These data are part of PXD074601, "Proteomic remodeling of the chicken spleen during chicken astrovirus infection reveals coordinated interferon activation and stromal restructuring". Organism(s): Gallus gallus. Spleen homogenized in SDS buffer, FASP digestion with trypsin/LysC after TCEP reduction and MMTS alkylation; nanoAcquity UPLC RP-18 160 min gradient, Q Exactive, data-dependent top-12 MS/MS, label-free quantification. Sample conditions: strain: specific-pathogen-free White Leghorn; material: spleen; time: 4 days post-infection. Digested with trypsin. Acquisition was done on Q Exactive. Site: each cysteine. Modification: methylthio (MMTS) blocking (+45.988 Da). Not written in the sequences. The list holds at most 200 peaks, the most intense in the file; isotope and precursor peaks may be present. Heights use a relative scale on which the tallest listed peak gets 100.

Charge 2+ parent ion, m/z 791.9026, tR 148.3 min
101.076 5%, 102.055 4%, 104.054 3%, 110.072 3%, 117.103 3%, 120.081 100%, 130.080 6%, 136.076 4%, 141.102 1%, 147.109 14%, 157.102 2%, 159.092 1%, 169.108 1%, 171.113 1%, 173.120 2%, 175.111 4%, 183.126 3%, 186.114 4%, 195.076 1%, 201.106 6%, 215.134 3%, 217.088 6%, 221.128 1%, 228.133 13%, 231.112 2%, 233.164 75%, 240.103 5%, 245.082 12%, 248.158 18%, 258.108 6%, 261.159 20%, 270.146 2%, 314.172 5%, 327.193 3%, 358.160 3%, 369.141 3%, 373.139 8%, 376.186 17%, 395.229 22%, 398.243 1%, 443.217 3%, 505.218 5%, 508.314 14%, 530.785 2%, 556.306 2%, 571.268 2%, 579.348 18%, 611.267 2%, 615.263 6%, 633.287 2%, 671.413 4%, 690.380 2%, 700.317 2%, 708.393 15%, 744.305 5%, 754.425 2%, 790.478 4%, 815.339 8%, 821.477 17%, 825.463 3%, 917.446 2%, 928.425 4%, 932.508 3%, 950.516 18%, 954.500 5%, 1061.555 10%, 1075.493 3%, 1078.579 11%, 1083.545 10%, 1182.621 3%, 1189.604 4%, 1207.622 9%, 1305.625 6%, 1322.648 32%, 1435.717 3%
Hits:
  FLDEQELEALFTK - 0.99
Modified residues: none
Formula: C73H111N15O24
Precursor error: -1.3 ppm
Cleavages seen: 11 of 12
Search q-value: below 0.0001
Stretches of unproven order: T12-K13
Matched peaks:
y2	248.158
y3	395.229
y4	508.314
y5	579.348
y6	708.393
y7	821.477
y8	950.516
y9	1078.579
y10	1207.622
y11	1322.648
y12	1435.717
b2	261.159
b3	376.186
b5	633.287
b9	1075.493
y6-18	690.380
y8-18	932.508
y9-17	1061.555
y9-18^2	530.785
y10-18	1189.604
y11-17	1305.625
a2	233.164
int EQ	258.108
int LEA	314.172
int LDE	358.160
int ELEA	443.217
immonium E	102.055
immonium F	120.081
Probably co-isolated: SSINVEEAFFTLAR, 2+, precursor 792.41. Ions: y6 754.425, y7 825.463, y8 954.500, y9 1083.545, y10 1182.621